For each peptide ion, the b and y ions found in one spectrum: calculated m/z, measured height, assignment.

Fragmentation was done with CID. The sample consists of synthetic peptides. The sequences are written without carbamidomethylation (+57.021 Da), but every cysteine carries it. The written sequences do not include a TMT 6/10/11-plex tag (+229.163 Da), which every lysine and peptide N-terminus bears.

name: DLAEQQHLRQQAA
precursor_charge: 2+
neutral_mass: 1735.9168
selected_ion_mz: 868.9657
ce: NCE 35
mz: [345.197,458.281,526.272,529.318,573.310,582.814,640.329,658.361,660.865,686.394,696.871,724.894,786.419,788.923,823.453,824.442,914.478,951.512,1051.537,1079.570,1164.621,1208.613,1279.650,1320.722,1392.734,1448.781]
ab: [32,14,6,18,25,6,6,30,31,19,9,26,19,99,29,100,29,13,23,32,20,17,21,8,31,1]
label: ["b1","b2","b7^2","b3","y5","b8^2","y11^2","b4","b9^2","y6","y12^2","b10^2","b5","b11^2","y7","b12^2","b6","y8","b7","y9","b8","y10","y11","b9","y12","b10"]

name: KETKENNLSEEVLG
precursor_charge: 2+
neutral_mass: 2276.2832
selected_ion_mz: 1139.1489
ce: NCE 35
mz: [587.428,716.471,766.456,817.518,822.998,866.514,931.035,995.557,1045.091,1101.633,1103.521,1174.776,1303.819,1417.862,1531.905,1561.827,1690.870]
ab: [4,4,12,1,15,10,27,100,55,62,2,2,4,1,1,3,1]
label: ["b1","b2","b7^2","b3","b8^2","b9^2","b10^2","b11^2","b12^2","b13^2","y10","b4","b5","b6","b7","y12","y13"]

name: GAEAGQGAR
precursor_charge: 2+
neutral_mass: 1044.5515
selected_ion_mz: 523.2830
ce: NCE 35
mz: [175.119,216.122,246.156,287.192,303.178,358.229,380.191,431.236,487.271,488.258,558.308,559.295,615.330,688.337,743.389,759.374,800.410,871.447]
ab: [16,2,3,11,4,16,2,6,100,34,28,91,20,19,38,13,29,44]
label: ["y1","y4^2","y2","b1","y3","b2","y8^2","y4","b3","y5","b4","y6","b5","y7","b6","y8","b7","b8"]

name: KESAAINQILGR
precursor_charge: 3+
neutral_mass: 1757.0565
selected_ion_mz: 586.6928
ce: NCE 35
mz: [175.119,229.658,232.140,294.218,345.224,358.739,402.255,437.774,458.309,473.292,529.834,650.885,700.410,707.427,716.471,763.969,792.480,803.503,813.494,874.540,884.531,945.577,955.568,1042.600,1058.661,1171.643,1172.704]
ab: [2,8,3,5,25,28,23,27,9,48,40,100,28,35,2,14,27,7,13,3,13,5,7,14,3,5,5]
label: ["y1","y4^2","y2","b1^2","y3","b2^2","b3^2","b4^2","y4","b5^2","b6^2","b8^2","y6","b9^2","b2","b10^2","b11^2","b3","y7","b4","y8","b5","y9","y10","b6","y11","b7"]